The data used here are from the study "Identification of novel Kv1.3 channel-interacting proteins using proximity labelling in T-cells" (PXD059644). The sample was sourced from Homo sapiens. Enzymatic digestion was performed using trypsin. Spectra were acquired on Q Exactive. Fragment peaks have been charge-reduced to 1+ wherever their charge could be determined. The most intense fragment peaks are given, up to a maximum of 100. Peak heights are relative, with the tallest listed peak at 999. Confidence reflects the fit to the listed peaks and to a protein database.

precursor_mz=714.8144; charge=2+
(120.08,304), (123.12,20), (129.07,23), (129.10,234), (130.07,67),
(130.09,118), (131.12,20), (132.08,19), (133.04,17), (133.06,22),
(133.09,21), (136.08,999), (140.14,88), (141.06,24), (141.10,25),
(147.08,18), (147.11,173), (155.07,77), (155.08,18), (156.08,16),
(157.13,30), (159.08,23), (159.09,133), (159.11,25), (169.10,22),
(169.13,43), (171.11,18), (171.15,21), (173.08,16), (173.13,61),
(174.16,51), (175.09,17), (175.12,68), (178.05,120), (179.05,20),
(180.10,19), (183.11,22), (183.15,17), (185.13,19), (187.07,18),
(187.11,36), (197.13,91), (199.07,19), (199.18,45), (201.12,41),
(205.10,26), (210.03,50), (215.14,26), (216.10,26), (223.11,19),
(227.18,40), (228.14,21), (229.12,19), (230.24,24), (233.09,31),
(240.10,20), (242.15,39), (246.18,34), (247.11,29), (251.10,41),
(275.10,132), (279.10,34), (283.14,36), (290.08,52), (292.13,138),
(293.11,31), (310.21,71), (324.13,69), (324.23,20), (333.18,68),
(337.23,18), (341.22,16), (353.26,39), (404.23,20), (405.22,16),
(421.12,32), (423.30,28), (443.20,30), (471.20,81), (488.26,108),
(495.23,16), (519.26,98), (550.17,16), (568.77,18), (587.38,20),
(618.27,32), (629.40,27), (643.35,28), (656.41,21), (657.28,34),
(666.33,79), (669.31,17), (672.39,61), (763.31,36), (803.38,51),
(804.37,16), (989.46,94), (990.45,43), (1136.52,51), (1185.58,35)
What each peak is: imm. F 120.08; y1-18 129.10; y1-17 130.09; imm. Y 136.08; y1 147.11; internal GE-28 159.08; imm. W 159.09; internal GE 187.07; internal FG 205.10; b2-18 275.10; b2 293.11; internal GEH 324.13; y3 333.18; internal FGEH 471.20; y8^2 495.23; y4 519.26; y9^2 568.77; y5 666.33; b6 763.31; y6 803.38; y8 989.46; y9 1136.52
Candidate: [Acetyl]-SYFGEHFWGEK
Probability: 0.99
Runners-up: n/a
Precursor mass error: -0.3 ppm
Share of listed intensity explained: 51%
Backbone bonds with an ion: 7 of 10
Protein match: F-BAR domain only protein 1 (FCHO1, O14526)
Location: 2-12
Neutral mass: 1427.614 Da
Order not shown by the fragments: S1-Y2, G4-E5, G9-E10